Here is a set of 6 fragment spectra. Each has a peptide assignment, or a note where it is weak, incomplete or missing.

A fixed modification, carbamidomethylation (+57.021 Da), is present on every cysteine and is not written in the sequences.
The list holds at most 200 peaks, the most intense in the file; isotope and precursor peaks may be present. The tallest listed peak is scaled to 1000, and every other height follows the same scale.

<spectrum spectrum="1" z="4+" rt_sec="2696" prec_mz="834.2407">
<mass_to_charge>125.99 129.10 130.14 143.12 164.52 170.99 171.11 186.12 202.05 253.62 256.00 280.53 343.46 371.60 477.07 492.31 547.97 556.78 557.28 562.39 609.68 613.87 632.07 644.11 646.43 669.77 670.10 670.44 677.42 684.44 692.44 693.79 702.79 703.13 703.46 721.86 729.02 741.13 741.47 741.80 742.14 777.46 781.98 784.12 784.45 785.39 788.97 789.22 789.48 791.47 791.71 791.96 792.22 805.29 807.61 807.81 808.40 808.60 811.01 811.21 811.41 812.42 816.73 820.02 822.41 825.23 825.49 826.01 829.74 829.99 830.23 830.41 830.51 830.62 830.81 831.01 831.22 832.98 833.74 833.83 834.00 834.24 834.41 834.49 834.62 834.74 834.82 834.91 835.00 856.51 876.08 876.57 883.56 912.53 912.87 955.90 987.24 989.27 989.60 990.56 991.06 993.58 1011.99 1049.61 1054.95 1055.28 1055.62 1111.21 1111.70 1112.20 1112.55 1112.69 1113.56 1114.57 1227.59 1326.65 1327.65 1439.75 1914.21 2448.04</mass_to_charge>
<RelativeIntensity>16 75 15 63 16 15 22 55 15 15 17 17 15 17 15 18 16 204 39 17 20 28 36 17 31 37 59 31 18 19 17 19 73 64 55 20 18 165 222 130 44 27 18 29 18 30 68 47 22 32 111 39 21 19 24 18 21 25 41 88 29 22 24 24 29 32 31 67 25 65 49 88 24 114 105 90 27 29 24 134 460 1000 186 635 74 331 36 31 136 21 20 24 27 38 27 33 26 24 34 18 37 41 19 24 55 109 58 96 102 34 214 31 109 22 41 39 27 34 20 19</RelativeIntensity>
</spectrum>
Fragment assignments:
  143.12 a2
  171.11 b2
  492.31 b10²⁺
  556.78 y8²⁺
  557.28 y8²⁺ isotope
  632.07 b19³⁺
  669.77 b20³⁺
  670.10 b20³⁺ isotope
  670.44 b20³⁺ 2nd isotope
  677.42 b14²⁺
  702.79 b21³⁺
  703.13 b21³⁺ isotope
  703.46 b21³⁺ 2nd isotope
  741.13 b22³⁺
  741.47 b22³⁺ isotope
  741.80 b22³⁺ 2nd isotope
  742.14 b22³⁺ 3rd isotope
  784.12 y20³⁺
  791.47 y28⁴⁺
  791.71 y28⁴⁺ isotope
  791.96 y28⁴⁺ 2nd isotope
  792.22 y28⁴⁺ 3rd isotope
  829.74 precursor-NH3⁴⁺
  829.99 precursor-NH3⁴⁺ isotope
  883.56 b18²⁺
  989.27 b28³⁺
  989.60 b28³⁺ isotope
  990.56 y16²⁺
  991.06 y16²⁺ isotope
  1054.95 y28³⁺
  1055.28 y28³⁺ isotope
  1055.62 y28³⁺ 2nd isotope
  1111.21 b22²⁺
  1111.70 b22²⁺ isotope
  1112.20 b22²⁺ 2nd isotope
  1112.55 y8
  1112.69 b22²⁺ 3rd isotope
  1113.56 y8 isotope
  1114.57 y8 2nd isotope
  1227.59 y9
  1326.65 y10
  1327.65 y10 isotope
  1439.75 y11
Suggested sequence: AVGKNKGLSKGGKKGVKKKIVDPFTRKDWY isolated at M+1 (probable, 90%)
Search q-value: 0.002 | Protein's organism: Trichoplusia ni | Residues the ladder does not order: A1-V2, G3-K10, G11-K14, G15-K18, P23-D28, W29-Y30

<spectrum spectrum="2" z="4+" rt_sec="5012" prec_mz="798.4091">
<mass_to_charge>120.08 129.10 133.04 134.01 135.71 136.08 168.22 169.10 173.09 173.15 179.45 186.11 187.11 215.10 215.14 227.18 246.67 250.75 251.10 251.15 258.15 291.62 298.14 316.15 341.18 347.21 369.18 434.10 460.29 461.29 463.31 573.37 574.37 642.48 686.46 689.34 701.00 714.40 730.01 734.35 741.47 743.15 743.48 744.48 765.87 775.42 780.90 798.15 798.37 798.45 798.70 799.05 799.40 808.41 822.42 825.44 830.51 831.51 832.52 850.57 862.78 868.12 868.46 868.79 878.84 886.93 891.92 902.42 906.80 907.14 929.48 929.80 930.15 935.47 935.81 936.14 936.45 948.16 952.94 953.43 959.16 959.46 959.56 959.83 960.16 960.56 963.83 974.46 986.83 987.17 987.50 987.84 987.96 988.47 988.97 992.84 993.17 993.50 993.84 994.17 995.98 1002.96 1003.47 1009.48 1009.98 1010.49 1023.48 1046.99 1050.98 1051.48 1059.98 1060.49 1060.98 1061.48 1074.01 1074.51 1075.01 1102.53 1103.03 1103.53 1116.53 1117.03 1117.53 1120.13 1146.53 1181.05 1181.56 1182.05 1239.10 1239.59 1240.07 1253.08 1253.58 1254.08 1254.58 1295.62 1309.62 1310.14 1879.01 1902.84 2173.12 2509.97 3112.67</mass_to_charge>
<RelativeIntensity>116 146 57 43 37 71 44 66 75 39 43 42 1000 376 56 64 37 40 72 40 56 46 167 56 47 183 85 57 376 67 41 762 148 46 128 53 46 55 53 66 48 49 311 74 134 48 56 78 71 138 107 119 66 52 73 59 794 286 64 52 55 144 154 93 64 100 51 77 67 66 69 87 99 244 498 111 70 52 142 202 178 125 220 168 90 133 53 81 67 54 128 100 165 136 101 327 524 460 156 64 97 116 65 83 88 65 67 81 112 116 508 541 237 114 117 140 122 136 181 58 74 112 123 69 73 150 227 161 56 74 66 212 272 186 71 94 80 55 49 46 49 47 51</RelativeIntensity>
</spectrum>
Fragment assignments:
  120.08 imm. F
  133.04 imm. C(cam)
  173.09 TA internal
  187.11 a2
  215.10 b2
  215.14 LT internal
  227.18 II internal
  258.15 SGI internal
  298.14 b3-H2O
  316.15 b3
  347.21 y3
  369.18 b4-H2O
  460.29 y4
  461.29 y4 isotope
  573.37 y5
  574.37 y5 isotope
  686.46 y6
  714.40 y14²⁺
  743.48 y7
  744.48 y7 isotope
  830.51 y8
  831.51 y8 isotope
  832.52 y8 2nd isotope
  868.12 y24³⁺
  868.46 y24³⁺ isotope
  868.79 y24³⁺ 2nd isotope
  935.47 y26³⁺
  935.81 y26³⁺ isotope
  936.14 y26³⁺ 2nd isotope
  959.16 y27³⁺
  959.56 y9
  960.56 y9 isotope
  974.46 b18²⁺
  992.84 y28³⁺
  993.17 y28³⁺ isotope
  993.50 y28³⁺ 2nd isotope
  993.84 y28³⁺ 3rd isotope
  1002.96 b19²⁺
  1050.98 b20-H2O²⁺
  1051.48 b20-H2O²⁺ isotope
  1059.98 b20²⁺
  1060.49 b20²⁺ isotope
  1060.98 b20²⁺ 2nd isotope
  1061.48 b20²⁺ 3rd isotope
  1116.53 b21²⁺
  1117.03 b21²⁺ isotope
  1117.53 b21²⁺ 2nd isotope
  1120.13 y21-H2O²⁺
  1181.05 b22²⁺
  1181.56 b22²⁺ isotope
  1182.05 b22²⁺ 2nd isotope
  1253.08 b24²⁺
  1253.58 b24²⁺ isotope
  1254.08 b24²⁺ 2nd isotope
  1254.58 b24²⁺ 3rd isotope
  1309.62 b25²⁺
  1310.14 b25²⁺ isotope
Suggested sequence: DVTASN[Deamidated]GCQFRVRPSSPSGNLESGIILTRA (likely, 75%)

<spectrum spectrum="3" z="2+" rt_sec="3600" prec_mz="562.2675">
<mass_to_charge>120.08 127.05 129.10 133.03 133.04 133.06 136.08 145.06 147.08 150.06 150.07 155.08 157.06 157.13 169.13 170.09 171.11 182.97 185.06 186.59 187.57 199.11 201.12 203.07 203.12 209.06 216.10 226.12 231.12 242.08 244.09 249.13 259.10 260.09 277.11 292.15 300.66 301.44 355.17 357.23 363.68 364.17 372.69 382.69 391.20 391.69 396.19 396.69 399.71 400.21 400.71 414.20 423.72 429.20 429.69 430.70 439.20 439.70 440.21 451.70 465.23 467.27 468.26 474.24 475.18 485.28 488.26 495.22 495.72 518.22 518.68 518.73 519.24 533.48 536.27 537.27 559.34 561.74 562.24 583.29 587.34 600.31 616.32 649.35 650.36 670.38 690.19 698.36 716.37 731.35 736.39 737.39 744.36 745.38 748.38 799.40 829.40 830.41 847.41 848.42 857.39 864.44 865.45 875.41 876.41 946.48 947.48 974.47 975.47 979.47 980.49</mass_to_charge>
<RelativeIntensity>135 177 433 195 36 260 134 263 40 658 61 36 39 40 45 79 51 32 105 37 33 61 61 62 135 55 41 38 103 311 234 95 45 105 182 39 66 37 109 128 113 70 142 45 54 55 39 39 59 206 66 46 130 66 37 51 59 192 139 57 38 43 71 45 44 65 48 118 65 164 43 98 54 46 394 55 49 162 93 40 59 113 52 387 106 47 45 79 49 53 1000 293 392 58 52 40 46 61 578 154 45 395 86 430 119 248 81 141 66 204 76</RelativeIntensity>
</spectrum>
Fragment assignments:
  127.05 b2-H2O
  145.06 b2
  150.06 y1
  185.06 SD-H2O internal
  201.12 SI internal
  203.07 SD internal
  216.10 QS internal
  231.12 y2-H2O
  242.08 b3-H2O
  244.09 DQ internal
  249.13 y2
  260.09 b3
  357.23 SIR internal
  363.68 b7-H2O²⁺
  364.17 b7-NH3²⁺
  372.69 b7²⁺
  423.72 y7-H2O²⁺
  429.20 b8-H2O²⁺
  429.69 b8-NH3²⁺
  475.18 b5
  485.28 QSIR internal
  488.26 SIRM internal
  519.24 y4-NH3
  536.27 y4
  537.27 y4 isotope
  649.35 y5
  650.36 y5 isotope
  716.37 a7
  736.39 y6
  737.39 y6 isotope
  744.36 b7
  847.41 y7-NH3
  848.42 y7-NH3 isotope
  857.39 b8-H2O
  864.44 y7
  865.45 y7 isotope
  875.41 b8
  876.41 b8 isotope
  946.48 a9
  947.48 a9 isotope
  974.47 b9
  975.47 b9 isotope
  979.47 y8
  980.49 y8 isotope
Suggested sequence: GSDQSIRMVM (confident, 99%)
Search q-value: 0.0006 | Protein's organism: Trichoplusia ni | Residues the ladder does not order: G1-S2

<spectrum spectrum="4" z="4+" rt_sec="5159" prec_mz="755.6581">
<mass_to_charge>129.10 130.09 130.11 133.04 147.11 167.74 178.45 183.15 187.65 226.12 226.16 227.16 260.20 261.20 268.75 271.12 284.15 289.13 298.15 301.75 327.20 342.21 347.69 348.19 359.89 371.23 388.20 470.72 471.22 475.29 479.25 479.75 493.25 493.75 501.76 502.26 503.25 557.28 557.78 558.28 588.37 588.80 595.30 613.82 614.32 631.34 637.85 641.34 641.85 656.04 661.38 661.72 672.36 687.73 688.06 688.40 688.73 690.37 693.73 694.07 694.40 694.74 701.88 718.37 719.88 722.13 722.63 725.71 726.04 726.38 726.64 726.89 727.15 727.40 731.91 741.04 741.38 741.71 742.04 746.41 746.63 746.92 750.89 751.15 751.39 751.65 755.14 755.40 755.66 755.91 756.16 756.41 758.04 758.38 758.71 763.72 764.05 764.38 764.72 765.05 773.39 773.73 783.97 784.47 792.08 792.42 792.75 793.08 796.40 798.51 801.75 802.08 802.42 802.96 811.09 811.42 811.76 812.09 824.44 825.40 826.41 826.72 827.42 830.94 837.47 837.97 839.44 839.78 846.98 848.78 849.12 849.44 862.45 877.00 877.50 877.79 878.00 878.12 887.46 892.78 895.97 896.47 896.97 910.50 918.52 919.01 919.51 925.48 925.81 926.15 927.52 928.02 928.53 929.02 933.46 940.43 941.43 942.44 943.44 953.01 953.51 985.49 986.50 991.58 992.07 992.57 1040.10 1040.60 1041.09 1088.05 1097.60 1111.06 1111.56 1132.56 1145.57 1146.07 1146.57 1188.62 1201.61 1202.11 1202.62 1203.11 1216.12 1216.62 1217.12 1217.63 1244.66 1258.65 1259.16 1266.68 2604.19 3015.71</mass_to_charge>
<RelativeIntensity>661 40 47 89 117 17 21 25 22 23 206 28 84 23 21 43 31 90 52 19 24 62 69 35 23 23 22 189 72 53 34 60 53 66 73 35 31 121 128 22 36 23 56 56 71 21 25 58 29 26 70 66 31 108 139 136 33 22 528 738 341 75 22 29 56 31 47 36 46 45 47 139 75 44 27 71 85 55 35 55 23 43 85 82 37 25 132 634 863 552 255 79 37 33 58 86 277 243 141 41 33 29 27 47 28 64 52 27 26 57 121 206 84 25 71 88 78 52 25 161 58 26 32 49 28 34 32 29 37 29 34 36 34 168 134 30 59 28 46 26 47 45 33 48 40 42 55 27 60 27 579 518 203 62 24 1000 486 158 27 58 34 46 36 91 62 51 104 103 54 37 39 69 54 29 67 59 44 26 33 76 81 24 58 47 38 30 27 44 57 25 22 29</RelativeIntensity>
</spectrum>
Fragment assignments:
  129.10 y1-H2O
  130.09 y1-NH3
  130.11 y1-H2O isotope
  147.11 y1
  226.16 PK internal
  227.16 PK internal isotope
  260.20 y2
  261.20 y2 isotope
  298.15 b5²⁺
  327.20 PKT internal
  347.69 b6²⁺
  348.19 b6²⁺ isotope
  371.23 y3-NH3
  470.72 b8²⁺
  471.22 b8²⁺ isotope
  475.29 y4
  588.37 y5
  595.30 b5
  661.38 y18³⁺
  661.72 y18³⁺ isotope
  693.73 y19³⁺
  694.07 y19³⁺ isotope
  694.40 y19³⁺ 2nd isotope
  694.74 y19³⁺ 3rd isotope
  741.04 b20³⁺
  741.38 b20³⁺ isotope
  741.71 b20³⁺ 2nd isotope
  742.04 b20³⁺ 3rd isotope
  751.15 precursor-NH3⁴⁺
  773.39 b21³⁺
  773.73 b21³⁺ isotope
  783.97 y14²⁺
  784.47 y14²⁺ isotope
  798.51 y7
  811.09 b22³⁺
  811.42 b22³⁺ isotope
  811.76 b22³⁺ 2nd isotope
  812.09 b22³⁺ 3rd isotope
  825.40 b7
  826.41 b7 isotope
  827.42 b7 2nd isotope
  848.78 b23³⁺
  849.12 b23³⁺ isotope
  877.00 y16²⁺
  877.50 y16²⁺ isotope
  877.79 b24³⁺
  878.00 y16²⁺ 2nd isotope
  918.52 y17-H2O²⁺
  919.01 y17-H2O²⁺ isotope
  919.51 y17-H2O²⁺ 2nd isotope
  927.52 y17²⁺
  928.02 y17²⁺ isotope
  928.53 y17²⁺ 2nd isotope
  929.02 y17²⁺ 3rd isotope
  940.43 b8
  941.43 b8 isotope
  942.44 b8 2nd isotope
  943.44 b8 3rd isotope
  991.58 y18²⁺
  1040.10 y19²⁺
  1040.60 y19²⁺ isotope
  1041.09 y19²⁺ 2nd isotope
  1097.60 y20²⁺
  1111.06 b20²⁺
  1111.56 b20²⁺ isotope
  1216.12 b22²⁺
  1216.62 b22²⁺ isotope
  1217.12 b22²⁺ 2nd isotope
  1217.63 b22²⁺ 3rd isotope
Suggested sequence: DSRVHVMDPKTGEILRGEEAPLLSQLK isolated at M+1 (confident, 99%)
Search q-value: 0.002 | Protein's organism: Trichoplusia ni | Residues the ladder does not order: D1-H5, G12-E13, I14-A20

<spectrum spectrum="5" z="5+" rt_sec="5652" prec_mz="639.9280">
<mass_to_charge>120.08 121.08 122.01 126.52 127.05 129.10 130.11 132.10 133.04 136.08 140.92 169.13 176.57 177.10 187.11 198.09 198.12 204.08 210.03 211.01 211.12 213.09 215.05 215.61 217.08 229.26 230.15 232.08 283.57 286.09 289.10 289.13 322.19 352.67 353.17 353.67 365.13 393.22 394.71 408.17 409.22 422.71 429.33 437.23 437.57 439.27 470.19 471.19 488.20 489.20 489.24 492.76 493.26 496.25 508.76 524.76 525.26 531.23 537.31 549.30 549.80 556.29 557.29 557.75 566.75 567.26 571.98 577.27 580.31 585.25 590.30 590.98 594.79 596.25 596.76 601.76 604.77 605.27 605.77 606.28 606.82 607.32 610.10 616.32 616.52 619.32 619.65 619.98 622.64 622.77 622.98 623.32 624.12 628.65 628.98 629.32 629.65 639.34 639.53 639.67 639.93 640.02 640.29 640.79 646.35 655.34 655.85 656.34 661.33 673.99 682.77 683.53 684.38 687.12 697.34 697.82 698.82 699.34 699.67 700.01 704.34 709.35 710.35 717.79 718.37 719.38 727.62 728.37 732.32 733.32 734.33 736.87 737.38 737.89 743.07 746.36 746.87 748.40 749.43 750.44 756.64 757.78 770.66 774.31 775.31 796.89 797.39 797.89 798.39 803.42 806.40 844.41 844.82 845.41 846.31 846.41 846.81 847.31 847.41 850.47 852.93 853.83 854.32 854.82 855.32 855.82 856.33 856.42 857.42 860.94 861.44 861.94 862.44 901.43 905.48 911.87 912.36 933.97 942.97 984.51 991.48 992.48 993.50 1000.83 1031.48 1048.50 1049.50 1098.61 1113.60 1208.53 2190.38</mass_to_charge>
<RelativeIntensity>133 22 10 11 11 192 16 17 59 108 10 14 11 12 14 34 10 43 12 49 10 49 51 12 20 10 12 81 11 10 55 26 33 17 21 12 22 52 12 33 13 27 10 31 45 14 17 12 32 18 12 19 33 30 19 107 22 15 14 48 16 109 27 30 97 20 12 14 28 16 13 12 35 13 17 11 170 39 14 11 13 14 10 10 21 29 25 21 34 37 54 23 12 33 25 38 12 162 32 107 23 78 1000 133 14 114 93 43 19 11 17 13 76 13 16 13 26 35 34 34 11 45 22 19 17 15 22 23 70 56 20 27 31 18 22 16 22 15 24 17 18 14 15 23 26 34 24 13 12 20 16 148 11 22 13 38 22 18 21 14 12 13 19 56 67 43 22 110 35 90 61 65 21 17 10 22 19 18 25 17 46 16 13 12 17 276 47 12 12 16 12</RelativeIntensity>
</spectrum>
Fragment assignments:
  120.08 imm. F
  121.08 imm. F isotope
  132.10 y1
  133.04 imm. C(cam)
  136.08 imm. Y
  422.71 b7-H2O²⁺
  437.23 y10³⁺
  437.57 y10³⁺ isotope
  492.76 y7²⁺
  493.26 y7²⁺ isotope
  549.30 y8²⁺
  549.80 y8²⁺ isotope
  580.31 y4
  606.82 y9²⁺
  607.32 y9²⁺ isotope
  616.32 y24⁵⁺
  616.52 y24⁵⁺ isotope
  628.65 b15³⁺
  628.98 b15³⁺ isotope
  629.32 b15³⁺ 2nd isotope
  629.65 b15³⁺ 3rd isotope
  655.34 y10²⁺
  655.85 y10²⁺ isotope
  656.34 y10²⁺ 2nd isotope
  684.38 b6-H2O
  699.34 b17³⁺
  699.67 b17³⁺ isotope
  700.01 b17³⁺ 2nd isotope
  709.35 y5
  710.35 y5 isotope
  736.87 y11²⁺
  737.38 y11²⁺ isotope
  737.89 y11²⁺ 2nd isotope
  746.36 b12²⁺
  746.87 b12²⁺ isotope
  796.89 b13²⁺
  797.39 b13²⁺ isotope
  797.89 b13²⁺ 2nd isotope
  798.39 b13²⁺ 3rd isotope
  844.41 b7-H2O
  845.41 b7-H2O isotope
  846.41 b7-H2O 2nd isotope
  847.41 b7-H2O 3rd isotope
  856.42 y6
  857.42 y6 isotope
  860.94 b14²⁺
  861.44 b14²⁺ isotope
  861.94 b14²⁺ 2nd isotope
  862.44 b14²⁺ 3rd isotope
  984.51 y7
  1048.50 b17²⁺
Suggested sequence: DGLFLRCCRELATKYPDIKFEERYL isolated at M+3 (probable, 90%)
Protein's organism: Trichoplusia ni | Residues the ladder does not order: G2-A12, E22-Y24

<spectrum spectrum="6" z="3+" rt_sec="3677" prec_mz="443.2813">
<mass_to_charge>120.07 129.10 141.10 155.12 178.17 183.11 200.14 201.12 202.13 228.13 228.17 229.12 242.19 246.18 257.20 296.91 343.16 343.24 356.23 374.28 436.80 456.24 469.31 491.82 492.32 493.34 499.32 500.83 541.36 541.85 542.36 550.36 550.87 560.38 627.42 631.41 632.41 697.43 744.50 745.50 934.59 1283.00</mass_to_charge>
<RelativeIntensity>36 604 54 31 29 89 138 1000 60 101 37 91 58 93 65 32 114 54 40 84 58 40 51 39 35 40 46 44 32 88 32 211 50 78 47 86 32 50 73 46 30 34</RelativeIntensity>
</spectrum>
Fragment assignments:
  200.14 LN-CO internal
  201.12 a2
  202.13 a2 isotope
  228.13 LN internal
  228.17 y2-H2O
  229.12 b2
  242.19 LK internal
  246.18 y2
  257.20 KK internal
  343.16 b3
  356.23 NLK internal
  374.28 y3
  436.80 y8²⁺
  456.24 b4
  469.31 LNLK internal
  493.34 y9²⁺
  541.36 y10-H2O²⁺
  541.85 y10-NH3²⁺
  542.36 y10-NH3²⁺ isotope
  550.36 y10²⁺
  550.87 y10²⁺ isotope
  560.38 y5
  631.41 y6
  632.41 y6 isotope
  697.43 b6
  744.50 y7
  745.50 y7 isotope
Suggested sequence: DLNLKIASVKKV (confident, 99%)
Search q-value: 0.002 | Protein's organism: Trichoplusia ni | Residues the ladder does not order: D1-L2, S8-V9, K11-V12

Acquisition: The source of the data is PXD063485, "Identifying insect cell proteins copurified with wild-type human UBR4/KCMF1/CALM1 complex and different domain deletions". The sample material stems from Trichoplusia ni. Sample details: strain: High Five cells; material: purified recombinant human UBR4/KCMF1/CALM1 complex with copurified insect proteins; extract: HisTrap affinity and size-exclusion purification. The digestion used Asp-N. How were the spectra acquired? On Orbitrap Exploris 480, using HCD.